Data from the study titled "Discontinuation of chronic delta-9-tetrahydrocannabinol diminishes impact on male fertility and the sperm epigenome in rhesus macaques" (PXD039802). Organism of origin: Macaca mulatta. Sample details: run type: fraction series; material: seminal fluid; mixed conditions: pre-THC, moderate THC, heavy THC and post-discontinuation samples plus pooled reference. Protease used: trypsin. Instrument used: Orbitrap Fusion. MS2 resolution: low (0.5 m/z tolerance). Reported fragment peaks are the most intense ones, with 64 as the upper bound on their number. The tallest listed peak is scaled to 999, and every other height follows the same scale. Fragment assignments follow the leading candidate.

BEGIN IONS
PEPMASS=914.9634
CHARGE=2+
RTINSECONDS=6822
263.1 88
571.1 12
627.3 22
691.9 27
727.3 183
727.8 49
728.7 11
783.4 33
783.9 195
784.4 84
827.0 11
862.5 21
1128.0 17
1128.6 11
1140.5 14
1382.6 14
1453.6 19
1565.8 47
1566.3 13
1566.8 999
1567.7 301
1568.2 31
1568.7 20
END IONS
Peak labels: y2+ +PM[+15.9949] = 263.1 | b7+ = 862.5 | b9+ +MF = 1140.5 | b11+ +LE = 1382.6 | b13+ +AI = 1566.8 | b13+ isotope = 1567.7
Suggested sequence: [+304.2071]-GTEAAGAMFLEAIPM[+15.9949]
Certainty: high, 90%
Modifications: a TMTpro tag on the N-terminus and oxidation on M15
Share of listed intensity explained: 65%
Cleavages seen: 4 of 14
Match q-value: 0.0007
Measured neutral mass: 1827.912 Da